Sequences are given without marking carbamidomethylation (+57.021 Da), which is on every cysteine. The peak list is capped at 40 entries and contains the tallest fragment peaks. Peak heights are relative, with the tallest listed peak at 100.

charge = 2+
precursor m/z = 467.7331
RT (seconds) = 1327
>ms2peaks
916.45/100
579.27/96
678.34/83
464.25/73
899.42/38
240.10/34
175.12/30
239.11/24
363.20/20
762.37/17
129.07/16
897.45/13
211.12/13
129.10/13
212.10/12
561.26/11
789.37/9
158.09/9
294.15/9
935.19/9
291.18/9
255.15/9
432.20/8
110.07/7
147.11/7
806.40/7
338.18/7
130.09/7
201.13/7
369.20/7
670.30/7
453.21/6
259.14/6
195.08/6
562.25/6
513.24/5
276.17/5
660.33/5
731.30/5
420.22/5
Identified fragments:
y1: 175.12
y2: 276.17
y3: 363.20
y4: 464.25
y5: 579.27
y6: 678.34
y7: 806.40
y1-NH3: 158.09
y2-NH3: 259.14
y5-H2O: 561.26
y6-H2O: 660.33
y7-NH3: 789.37
b2-H2O: 239.11
b2-NH3: 240.10
b3-H2O: 338.18
b4-H2O: 453.21
Leading candidate: QQVDTSTR
P(correct): 99%
Chemical formula: C36H63N13O16
Monoisotopic mass: 933.4516 Da
Error: +0.1 ppm
Bond coverage: 7 of 7
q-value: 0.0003
Protein: Keratin, type II cytoskeletal 1 (KRT1, P04264)
Measured neutral mass: 933.452 Da
Residues whose order the peaks leave open: none

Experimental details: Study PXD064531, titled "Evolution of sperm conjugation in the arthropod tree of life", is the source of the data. The sample: organism: Cuerna striata; material: spermatostyles (pooled from several males); extract: SDS-PAGE gel slice, in-gel tryptic digest; fraction: gel slice 4. The protease here was trypsin. MS used: Orbitrap Fusion Lumos.